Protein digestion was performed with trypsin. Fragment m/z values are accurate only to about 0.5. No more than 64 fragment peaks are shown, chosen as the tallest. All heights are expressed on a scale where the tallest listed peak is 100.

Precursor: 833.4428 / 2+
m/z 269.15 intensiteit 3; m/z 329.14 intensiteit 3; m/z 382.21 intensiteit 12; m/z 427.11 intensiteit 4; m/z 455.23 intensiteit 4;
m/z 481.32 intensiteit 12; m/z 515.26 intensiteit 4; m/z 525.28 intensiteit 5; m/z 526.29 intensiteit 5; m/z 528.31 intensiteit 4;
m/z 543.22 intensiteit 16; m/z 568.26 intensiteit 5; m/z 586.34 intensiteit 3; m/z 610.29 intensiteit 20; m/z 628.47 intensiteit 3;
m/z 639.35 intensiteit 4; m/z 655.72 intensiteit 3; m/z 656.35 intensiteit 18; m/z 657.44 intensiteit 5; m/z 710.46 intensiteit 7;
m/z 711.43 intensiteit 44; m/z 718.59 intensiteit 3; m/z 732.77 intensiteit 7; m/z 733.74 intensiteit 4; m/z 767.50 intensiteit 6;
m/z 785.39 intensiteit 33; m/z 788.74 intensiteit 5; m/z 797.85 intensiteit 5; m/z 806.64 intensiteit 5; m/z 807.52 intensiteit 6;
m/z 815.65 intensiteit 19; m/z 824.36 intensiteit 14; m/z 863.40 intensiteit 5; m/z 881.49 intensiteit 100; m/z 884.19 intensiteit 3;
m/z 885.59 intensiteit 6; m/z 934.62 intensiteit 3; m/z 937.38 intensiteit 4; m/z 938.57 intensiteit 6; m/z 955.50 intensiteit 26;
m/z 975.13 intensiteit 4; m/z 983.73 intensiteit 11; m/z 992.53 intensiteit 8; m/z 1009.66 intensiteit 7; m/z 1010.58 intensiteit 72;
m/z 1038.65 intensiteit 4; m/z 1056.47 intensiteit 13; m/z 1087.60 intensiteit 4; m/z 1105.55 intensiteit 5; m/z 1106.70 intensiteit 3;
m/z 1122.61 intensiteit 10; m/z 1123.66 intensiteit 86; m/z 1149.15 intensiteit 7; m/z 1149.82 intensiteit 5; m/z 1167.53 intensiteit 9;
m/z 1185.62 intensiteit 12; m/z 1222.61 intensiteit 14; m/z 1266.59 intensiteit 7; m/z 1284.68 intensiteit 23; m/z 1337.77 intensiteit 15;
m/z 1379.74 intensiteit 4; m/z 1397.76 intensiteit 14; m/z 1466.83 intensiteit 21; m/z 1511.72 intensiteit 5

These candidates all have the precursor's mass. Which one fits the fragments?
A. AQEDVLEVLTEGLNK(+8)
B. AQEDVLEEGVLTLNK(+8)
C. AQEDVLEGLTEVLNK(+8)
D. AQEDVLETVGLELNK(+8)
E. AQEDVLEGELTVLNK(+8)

The answer is C, AQEDVLEGLTEVLNK(+8). b and y ions that find a matching peak: 19 for A, 17 for B, 24 for C, 17 for D and 20 for E.

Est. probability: 0.99
Ions assigned:
  269.15 y(2)
  329.14 b(3)
  382.21 y(3)
  427.11 b(4)-NH3
  481.32 y(4)
  515.26 a(5)
  525.28 b(5)-H2O
  543.22 b(5)
  610.29 y(5)
  628.47 a(6)
  639.35 b(6)-NH3
  656.35 b(6)
  657.44 b(6) isotope
  711.43 y(6)
  767.50 b(7)-H2O
  785.39 b(7)
  797.85 y(14)++
  806.64 y(7)-H2O
  807.52 y(7)-NH3
  881.49 y(8)
  937.38 b(9)-H2O
  938.57 b(9)-NH3
  955.50 b(9)
  992.53 y(9)-H2O
  1010.58 y(9)
  1038.65 b(10)-H2O
  1056.47 b(10)
  1105.55 y(10)-H2O
  1123.66 y(10)
  1167.53 b(11)-H2O
  1185.62 b(11)
  1222.61 y(11)
  1266.59 b(12)-H2O
  1284.68 b(12)
  1337.77 y(12)
  1379.74 b(13)-H2O
  1397.76 b(13)
  1466.83 y(13)
  1511.72 b(14)